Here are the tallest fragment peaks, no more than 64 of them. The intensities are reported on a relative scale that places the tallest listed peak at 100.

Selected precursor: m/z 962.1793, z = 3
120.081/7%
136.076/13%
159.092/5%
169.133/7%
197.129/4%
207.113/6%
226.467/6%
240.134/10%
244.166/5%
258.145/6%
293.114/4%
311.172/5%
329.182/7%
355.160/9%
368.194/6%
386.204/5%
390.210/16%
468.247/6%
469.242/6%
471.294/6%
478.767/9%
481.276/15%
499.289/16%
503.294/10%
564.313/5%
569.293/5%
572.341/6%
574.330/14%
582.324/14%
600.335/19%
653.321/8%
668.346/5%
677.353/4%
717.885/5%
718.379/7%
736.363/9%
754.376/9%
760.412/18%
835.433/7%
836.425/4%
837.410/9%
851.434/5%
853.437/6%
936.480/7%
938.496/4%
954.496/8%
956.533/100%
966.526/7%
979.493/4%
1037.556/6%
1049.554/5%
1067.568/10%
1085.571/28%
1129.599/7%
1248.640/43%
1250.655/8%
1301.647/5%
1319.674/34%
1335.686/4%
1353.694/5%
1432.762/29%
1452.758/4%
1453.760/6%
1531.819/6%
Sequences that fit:
  GSLAGLTPEQIGQTVIAYEPVWAIGTGR (confidence 99%)
Calculated mass: 2883.5131 Da | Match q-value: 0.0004 | Observed mass: 2883.516 Da | Stretches of unproven order: G1-L3, P8-Q10, G12-T14, P20-V21, G25-R28
Annotation: y4 (390.21), y5 (503.29), y6 (574.33), y7 (760.41), y9 (956.53), y9++ (478.77), y10 (1085.57), y11 (1248.64), y12 (1319.67), y13 (1432.76), y14 (1531.82), b3 (258.15), b4 (329.18), b5 (386.20), b6 (499.29), b7 (600.34), b10 (954.50), b11 (1067.57), b14 (1353.69), b15 (1452.76), b3-H2O (240.13), b4-H2O (311.17), b5-H2O (368.19), b6-H2O (481.28), b7-H2O (582.32), b10-H2O (936.48), b11-H2O (1049.55), b14-H2O (1335.69), a6 (471.29), a7 (572.34), internal-PV-CO (169.13), internal-PV (197.13), internal-YE (293.11), internal-PEQ (355.16), internal-PEQI (468.25), internal-PEQIGQ (653.32), Y immonium (136.08), W immonium (159.09), b15 M+1 (1453.76)

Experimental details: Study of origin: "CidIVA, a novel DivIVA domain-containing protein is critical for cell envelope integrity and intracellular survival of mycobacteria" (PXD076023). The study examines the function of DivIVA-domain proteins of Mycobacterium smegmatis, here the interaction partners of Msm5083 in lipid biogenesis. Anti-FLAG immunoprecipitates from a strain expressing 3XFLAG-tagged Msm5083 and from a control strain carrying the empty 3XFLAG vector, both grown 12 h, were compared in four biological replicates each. Conditions of this sample: organism: Mycobacterium smegmatis; material: cell lysate immunoprecipitate; treatment: anti-FLAG pull-down; time: 12 h growth. Digestion was done with trypsin. The mass spectrometer used was orbitrap, with HCD as the fragmentation method.